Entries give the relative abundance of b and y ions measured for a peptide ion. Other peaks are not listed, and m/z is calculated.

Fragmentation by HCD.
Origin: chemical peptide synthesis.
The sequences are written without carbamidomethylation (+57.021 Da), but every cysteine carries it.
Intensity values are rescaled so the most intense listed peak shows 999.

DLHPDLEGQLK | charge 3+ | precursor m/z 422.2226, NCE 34
```
  147.113 = 645 [y1]
  229.118 = 67 [b2]
  260.197 = 575 [y2]
  366.177 = 999 [b3]
  445.277 = 631 [y4]
  463.230 = 108 [b4]
  574.320 = 278 [y5]
  575.317 = 72 [y10^2+]
  578.257 = 655 [b5]
  691.341 = 107 [b6]
  899.483 = 86 [y8]
```

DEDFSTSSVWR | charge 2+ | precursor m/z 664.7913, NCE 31
```
  175.119 = 406 [y1]
  245.077 = 777 [b2]
  317.669 = 14 [y5^2+]
  360.104 = 731 [b3]
  361.198 = 288 [y2]
  368.193 = 52 [y6^2+]
  460.267 = 152 [y3]
  507.172 = 68 [b4]
  547.299 = 140 [y4]
  634.331 = 440 [y5]
  695.252 = 23 [b6]
  735.378 = 542 [y6]
  822.410 = 999 [y7]
  869.316 = 8 [b8]
  969.479 = 320 [y8]
  1084.506 = 318 [y9]
```

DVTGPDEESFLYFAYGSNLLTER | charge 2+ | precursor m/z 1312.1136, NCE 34
```
  175.119 = 365 [y1]
  215.103 = 101 [b2]
  304.162 = 93 [y2]
  316.150 = 38 [b3]
  373.172 = 45 [b4]
  405.209 = 255 [y3]
  518.293 = 179 [y4]
  631.377 = 95 [y5]
  714.294 = 50 [b7]
  745.420 = 83 [y6]
  832.452 = 133 [y7]
  889.474 = 666 [y8]
  930.369 = 39 [b9]
  1052.537 = 626 [y9]
  1123.574 = 948 [y10]
  1190.521 = 34 [b11]
  1270.643 = 999 [y11]
  1433.706 = 954 [y12]
  1546.790 = 484 [y13]
  1693.858 = 180 [y14]
  1780.891 = 322 [y15]
  1909.933 = 102 [y16]
```

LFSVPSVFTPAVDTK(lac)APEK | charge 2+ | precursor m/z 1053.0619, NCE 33
```
  147.113 = 55 [y1]
  261.160 = 539 [b2]
  276.155 = 29 [y2]
  348.192 = 486 [b3]
  373.208 = 342 [y3]
  444.245 = 148 [y4]
  544.313 = 31 [b5]
  564.301 = 39 [y10^2+]
  644.361 = 47 [y5]
  745.409 = 232 [y6]
  860.436 = 187 [y7]
  879.470 = 22 [y16^2+]
  959.504 = 92 [y8]
  1030.542 = 77 [y9]
  1127.594 = 999 [y10]
  1146.619 = 40 [b11]
  1228.642 = 365 [y11]
  1360.715 = 29 [b13]
  1375.710 = 419 [y12]
  1474.779 = 72 [y13]
  1561.811 = 78 [y14]
  1658.864 = 655 [y15]
```

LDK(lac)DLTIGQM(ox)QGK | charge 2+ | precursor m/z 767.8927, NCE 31
```
  147.113 = 593 [y1]
  204.134 = 379 [y2]
  229.118 = 366 [b2]
  332.193 = 238 [y3]
  429.234 = 735 [b3]
  479.228 = 148 [y4]
  544.261 = 408 [b4]
  553.779 = 97 [y10^2+]
  607.287 = 77 [y5]
  657.345 = 225 [b5]
  664.308 = 999 [y6]
  758.393 = 69 [b6]
  777.392 = 373 [y7]
  871.477 = 13 [b7]
  878.440 = 527 [y8]
  991.524 = 368 [y9]
  1056.557 = 19 [b9]
  1106.551 = 681 [y10]
  1203.593 = 11 [b10]
  1421.694 = 66 [y12]
```